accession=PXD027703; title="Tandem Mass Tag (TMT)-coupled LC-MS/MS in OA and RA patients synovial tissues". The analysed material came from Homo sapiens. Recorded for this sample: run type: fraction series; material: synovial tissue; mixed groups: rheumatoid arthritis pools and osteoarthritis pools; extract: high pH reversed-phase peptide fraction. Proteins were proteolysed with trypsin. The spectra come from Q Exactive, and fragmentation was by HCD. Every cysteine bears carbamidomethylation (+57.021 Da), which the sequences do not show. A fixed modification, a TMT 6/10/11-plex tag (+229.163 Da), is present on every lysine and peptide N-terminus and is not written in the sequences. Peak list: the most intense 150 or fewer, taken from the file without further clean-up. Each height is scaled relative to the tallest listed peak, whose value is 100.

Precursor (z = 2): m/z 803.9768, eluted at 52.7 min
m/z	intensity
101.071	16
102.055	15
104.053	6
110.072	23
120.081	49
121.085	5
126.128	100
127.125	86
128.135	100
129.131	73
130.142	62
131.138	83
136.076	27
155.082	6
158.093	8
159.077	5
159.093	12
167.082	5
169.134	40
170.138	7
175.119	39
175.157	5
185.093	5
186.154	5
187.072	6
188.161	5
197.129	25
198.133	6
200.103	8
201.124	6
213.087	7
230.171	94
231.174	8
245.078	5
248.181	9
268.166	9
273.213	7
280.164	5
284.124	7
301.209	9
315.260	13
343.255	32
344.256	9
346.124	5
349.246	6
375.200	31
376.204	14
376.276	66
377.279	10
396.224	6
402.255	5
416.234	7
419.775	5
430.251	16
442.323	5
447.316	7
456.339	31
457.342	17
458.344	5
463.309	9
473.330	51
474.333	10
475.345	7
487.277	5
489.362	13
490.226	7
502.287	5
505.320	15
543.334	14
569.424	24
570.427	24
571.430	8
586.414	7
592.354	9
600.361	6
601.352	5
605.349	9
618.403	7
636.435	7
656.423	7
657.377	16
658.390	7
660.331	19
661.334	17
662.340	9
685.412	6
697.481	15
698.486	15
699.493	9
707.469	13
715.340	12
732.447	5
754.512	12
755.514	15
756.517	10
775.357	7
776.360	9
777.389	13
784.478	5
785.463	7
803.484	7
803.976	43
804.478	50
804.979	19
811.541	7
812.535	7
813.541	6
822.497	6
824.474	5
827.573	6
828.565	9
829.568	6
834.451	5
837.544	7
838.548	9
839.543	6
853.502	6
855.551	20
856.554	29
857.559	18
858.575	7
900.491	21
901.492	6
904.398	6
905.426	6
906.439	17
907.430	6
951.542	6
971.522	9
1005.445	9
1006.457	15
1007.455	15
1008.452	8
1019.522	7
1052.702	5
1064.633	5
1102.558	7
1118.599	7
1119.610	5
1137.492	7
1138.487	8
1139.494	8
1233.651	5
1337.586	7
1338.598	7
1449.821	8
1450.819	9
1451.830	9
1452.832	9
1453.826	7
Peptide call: AELLEDAFLK (99%)
Formula: C69[13C]8H125N13[15N]2O21
Calculated monoisotopic mass: 1605.9384 Da
Precursor error: +0.4 ppm
Matched intensity: 45%
Species: Homo sapiens
Precursor neutral mass: 1605.939 Da
Termini: one end was not made by the enzyme
Annotated peaks:
376.276: y1
489.362: y2
636.435: y3
707.469: y4
822.497: y5
951.542: y6
1064.633: y7
301.209: b1
430.251: b2
543.334: b3
656.423: b4
785.463: b5
900.491: b6
971.522: b7
1118.599: b8
273.213: a1
402.255: a2
803.976: precursor^2+
102.055: imm. E
120.081: imm. F
230.171: whole tag
126.128: reporter ion
127.125: reporter ion
128.135: reporter ion
129.131: reporter ion
130.142: reporter ion
131.138: reporter ion
121.085: imm. F 13C
231.174: whole tag 13C
377.279: y1 13C
804.478: precursor^2+ 13C
804.979: precursor^2+ 13C2
901.492: b6 13C
1119.610: b8 13C